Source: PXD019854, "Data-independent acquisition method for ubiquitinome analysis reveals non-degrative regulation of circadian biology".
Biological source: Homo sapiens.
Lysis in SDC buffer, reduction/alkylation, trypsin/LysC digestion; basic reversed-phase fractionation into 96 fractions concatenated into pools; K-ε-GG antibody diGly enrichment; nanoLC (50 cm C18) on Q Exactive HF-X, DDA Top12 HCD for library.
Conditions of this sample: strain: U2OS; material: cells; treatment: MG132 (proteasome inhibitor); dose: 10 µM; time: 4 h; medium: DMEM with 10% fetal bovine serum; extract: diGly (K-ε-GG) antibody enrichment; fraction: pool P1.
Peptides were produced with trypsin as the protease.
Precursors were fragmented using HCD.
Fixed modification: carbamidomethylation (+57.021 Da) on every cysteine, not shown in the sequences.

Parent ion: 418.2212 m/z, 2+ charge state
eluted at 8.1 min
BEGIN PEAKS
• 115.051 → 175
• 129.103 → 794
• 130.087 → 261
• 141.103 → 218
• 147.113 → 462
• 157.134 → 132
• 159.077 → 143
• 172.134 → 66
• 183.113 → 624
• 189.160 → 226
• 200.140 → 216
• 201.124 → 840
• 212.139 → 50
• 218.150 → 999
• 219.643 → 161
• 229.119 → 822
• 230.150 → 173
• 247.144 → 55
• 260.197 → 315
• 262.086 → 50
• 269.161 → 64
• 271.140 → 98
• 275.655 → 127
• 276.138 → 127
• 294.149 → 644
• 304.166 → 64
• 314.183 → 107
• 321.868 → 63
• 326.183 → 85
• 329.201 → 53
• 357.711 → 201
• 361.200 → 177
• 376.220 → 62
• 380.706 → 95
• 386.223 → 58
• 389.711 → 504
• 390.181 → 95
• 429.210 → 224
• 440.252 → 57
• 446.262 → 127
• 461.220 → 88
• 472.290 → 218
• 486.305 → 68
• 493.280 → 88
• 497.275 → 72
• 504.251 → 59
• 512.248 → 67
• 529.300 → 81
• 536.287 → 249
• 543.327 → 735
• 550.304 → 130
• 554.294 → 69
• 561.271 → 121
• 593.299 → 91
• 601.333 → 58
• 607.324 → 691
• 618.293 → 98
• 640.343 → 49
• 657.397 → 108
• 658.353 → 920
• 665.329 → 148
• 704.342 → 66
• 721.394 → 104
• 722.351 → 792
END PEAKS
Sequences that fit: {"KNM[+15.9949]DLAK": "65%", "NKM[+15.9949]DLAK": "30%"}
These differ by one swap of neighbours.
Assigned peaks, taking the likeliest candidate:
BEGIN PEAKS
• 115.051 → 175 (?)
• 129.103 → 794 (y1-H2O)
• 130.087 → 261 (y1-NH3)
• 141.103 → 218 (?)
• 147.113 → 462 (y1)
• 157.134 → 132 (?)
• 159.077 → 143 (?)
• 172.134 → 66 (?)
• 183.113 → 624 (?)
• 189.160 → 226 (?)
• 200.140 → 216 (y2-H2O)
• 201.124 → 840 (y2-NH3)
• 212.139 → 50 (?)
• 218.150 → 999 (y2)
• 219.643 → 161 (?)
• 229.119 → 822 (?)
• 230.150 → 173 (?)
• 247.144 → 55 (?)
• 260.197 → 315 (?)
• 262.086 → 50 (?)
• 269.161 → 64 (?)
• 271.140 → 98 (?)
• 275.655 → 127 (?)
• 276.138 → 127 (?)
• 294.149 → 644 (?)
• 304.166 → 64 (?)
• 314.183 → 107 (?)
• 321.868 → 63 (?)
• 326.183 → 85 (b3-CH4SO)
• 329.201 → 53 (?)
• 357.711 → 201 (?)
• 361.200 → 177 (?)
• 376.220 → 62 (?)
• 380.706 → 95 (?)
• 386.223 → 58 (precursor-CH4SO 2+)
• 389.711 → 504 (?)
• 390.181 → 95 (b3)
• 429.210 → 224 (?)
• 440.252 → 57 (?)
• 446.262 → 127 (y4)
• 461.220 → 88 (?)
• 472.290 → 218 (?)
• 486.305 → 68 (?)
• 493.280 → 88 (?)
• 497.275 → 72 (?)
• 504.251 → 59 (?)
• 512.248 → 67 (?)
• 529.300 → 81 (y5-CH4SO)
• 536.287 → 249 (?)
• 543.327 → 735 (?)
• 550.304 → 130 (?)
• 554.294 → 69 (b5-CH4SO)
• 561.271 → 121 (?)
• 593.299 → 91 (y5)
• 601.333 → 58 (?)
• 607.324 → 691 (?)
• 618.293 → 98 (b5)
• 640.343 → 49 (?)
• 657.397 → 108 (?)
• 658.353 → 920 (?)
• 665.329 → 148 (?)
• 704.342 → 66 (?)
• 721.394 → 104 (?)
• 722.351 → 792 (?)
END PEAKS